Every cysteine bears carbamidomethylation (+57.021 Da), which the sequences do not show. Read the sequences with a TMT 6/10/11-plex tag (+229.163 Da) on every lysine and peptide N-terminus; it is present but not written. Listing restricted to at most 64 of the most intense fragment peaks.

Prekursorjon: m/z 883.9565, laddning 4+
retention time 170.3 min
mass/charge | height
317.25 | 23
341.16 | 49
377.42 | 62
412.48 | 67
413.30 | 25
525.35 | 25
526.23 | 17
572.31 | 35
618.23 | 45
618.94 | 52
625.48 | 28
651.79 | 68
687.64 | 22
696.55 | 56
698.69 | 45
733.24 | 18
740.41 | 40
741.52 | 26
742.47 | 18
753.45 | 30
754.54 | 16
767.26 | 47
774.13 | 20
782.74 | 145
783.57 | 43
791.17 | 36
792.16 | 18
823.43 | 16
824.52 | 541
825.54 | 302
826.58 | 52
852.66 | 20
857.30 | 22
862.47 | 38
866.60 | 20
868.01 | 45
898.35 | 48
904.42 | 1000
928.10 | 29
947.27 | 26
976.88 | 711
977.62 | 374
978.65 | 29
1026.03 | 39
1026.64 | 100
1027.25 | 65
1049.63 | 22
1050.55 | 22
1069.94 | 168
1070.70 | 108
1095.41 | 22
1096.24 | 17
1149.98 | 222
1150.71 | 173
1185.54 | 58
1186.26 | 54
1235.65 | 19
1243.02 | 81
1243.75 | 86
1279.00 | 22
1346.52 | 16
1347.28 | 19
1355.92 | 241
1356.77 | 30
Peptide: SPGPGAGAPGADACSVPVSEIIAVEETDVHGK, probability 0.90
PTMs: only the fixed ones
Chemical formula: C146[13C]8H248N38[15N]2O52S
Theoretical neutral mass: 3531.7921 Da
Intensity explained: 41%
Cleavages seen: 10 of 31
From protein: Ceramide kinase (CERK, Q8TCT0)
Neutral mass: 3531.797 Da
Order taken from the database: P2-G5, P9-A11, S15-V16, P17-K32
Peak identities:
  317.25 b1
  625.48 b5
  696.55 b6
  753.45 b7
  754.54 b7 M+1
  782.74 b16-H2O²⁺
  824.52 b8
  825.54 b8 M+1
  976.88 y16²⁺
  1049.63 b11
  1069.94 y18²⁺
  1149.98 y19²⁺
  1185.54 y20²⁺
  1243.02 y21²⁺ or y9

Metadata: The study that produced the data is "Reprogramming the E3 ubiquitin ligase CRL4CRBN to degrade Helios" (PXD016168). Origin (species): Homo sapiens. Conditions of this sample: run type: fraction series; strain: Jurkat; material: cells; health: T-cell acute lymphoblastic leukemia cell line; time: 4 hours; tmt channels: vehicle (DMSO) x3, ALV1 1 µM, ALV2 1 µM; fraction: 15. Proteins were subjected to digestion with trypsin. Acquisition details: instrument Orbitrap Fusion Lumos, fragmentation CID. Low-resolution MS/MS; allow 0.5 m/z on fragment masses.